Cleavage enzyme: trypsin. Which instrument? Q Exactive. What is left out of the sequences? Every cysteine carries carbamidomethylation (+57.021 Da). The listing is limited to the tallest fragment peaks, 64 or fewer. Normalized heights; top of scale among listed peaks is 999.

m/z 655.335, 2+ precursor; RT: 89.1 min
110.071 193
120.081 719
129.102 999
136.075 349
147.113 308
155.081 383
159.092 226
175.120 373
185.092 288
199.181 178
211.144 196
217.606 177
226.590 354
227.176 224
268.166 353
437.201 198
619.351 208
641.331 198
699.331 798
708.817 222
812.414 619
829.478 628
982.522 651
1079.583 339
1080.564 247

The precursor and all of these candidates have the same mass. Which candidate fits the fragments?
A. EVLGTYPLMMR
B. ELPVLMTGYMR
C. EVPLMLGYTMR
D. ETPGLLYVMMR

Final answer: D, ETPGLLYVMMR.

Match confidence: secure, 99%
Explained peaks: immonium Y = 136.075; y1 = 175.120; internal PGL = 268.166; y3 = 437.201; y5 = 699.331; y6 = 812.414; y8 = 982.522; y9 = 1079.583